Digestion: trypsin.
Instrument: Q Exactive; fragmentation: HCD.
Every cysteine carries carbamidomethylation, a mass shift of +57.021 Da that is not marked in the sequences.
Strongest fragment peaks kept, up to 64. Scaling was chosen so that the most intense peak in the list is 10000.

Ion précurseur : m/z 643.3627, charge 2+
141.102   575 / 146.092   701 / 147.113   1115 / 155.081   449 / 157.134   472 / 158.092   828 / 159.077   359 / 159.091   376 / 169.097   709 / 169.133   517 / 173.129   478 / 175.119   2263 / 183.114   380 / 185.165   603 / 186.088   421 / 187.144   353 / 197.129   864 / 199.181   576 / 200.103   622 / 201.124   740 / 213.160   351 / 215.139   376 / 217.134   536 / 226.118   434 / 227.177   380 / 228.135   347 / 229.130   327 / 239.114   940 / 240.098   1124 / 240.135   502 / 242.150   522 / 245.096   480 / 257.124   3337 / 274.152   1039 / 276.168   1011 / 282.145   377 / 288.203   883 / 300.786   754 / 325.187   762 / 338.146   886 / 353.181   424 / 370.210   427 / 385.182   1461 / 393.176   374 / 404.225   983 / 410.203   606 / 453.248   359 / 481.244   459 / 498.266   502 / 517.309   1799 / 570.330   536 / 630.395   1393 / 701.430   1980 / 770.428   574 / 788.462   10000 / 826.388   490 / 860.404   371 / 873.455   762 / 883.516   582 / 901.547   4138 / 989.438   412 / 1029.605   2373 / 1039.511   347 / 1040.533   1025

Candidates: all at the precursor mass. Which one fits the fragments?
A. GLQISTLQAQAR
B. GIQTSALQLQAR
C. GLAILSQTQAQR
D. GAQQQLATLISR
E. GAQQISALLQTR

Select E (GAQQISALLQTR). Match counts for b and y ions: 1 for A, 1 for B, 2 for C, 5 for D and 12 for E.

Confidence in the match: almost certain
Assigned peaks: 175.119: y1+, 276.168: y2+, 404.225: y3+, 517.309: y4+, 630.395: y5+, 701.430: y6+, 788.462: y7+, 901.547: y8+, 1029.605: y9+, 257.124: b3+, 385.182: b4+, 498.266: b5+, 158.092: y1-NH3+, 570.330: y10-H2O++, 239.114: b3-H2O+, 240.098: b3-NH3+, 481.244: b5-NH3+, 229.130: a3+, 159.077: internal-SA, 173.129: internal-IS-CO, 183.114: internal-IS-H2O, 199.181: internal-LL-CO, 200.103: internal-AQ, 201.124: internal-IS, 227.177: internal-LL, 242.150: internal-QI, 370.210: internal-QQI